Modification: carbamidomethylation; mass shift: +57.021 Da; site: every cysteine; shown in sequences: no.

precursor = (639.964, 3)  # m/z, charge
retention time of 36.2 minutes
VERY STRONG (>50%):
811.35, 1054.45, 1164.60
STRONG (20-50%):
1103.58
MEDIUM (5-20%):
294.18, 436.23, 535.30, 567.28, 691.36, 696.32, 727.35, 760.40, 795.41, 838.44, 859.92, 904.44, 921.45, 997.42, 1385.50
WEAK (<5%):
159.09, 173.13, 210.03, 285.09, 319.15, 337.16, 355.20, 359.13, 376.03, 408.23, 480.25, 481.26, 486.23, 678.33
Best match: AQHVVGGSQGWDESADFK, confident
Modifications: none
Molecular formula: C83H120N24O29
Calculated mass: 1916.8653 Da
Bond coverage: 10 of 17
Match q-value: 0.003
Precursor neutral mass: 1916.870 Da
Peptide ends: one end was not made by the enzyme
Peak annotations:
| m/z | ion |
|---|---|
| 159.09 | imm(W) |
| 294.18 | y2 |
| 319.15 | b3-18 |
| 337.16 | b3 |
| 408.23 | a4 |
| 436.23 | b4 |
| 480.25 | y4 |
| 535.30 | b5 |
| 567.28 | y5 |
| 696.32 | y6 |
| 811.35 | y7 |
| 921.45 | b10 |
| 997.42 | y8 |
| 1054.45 | y9 |

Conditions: Proteolytic enzyme: trypsin. Instrument | Q Exactive.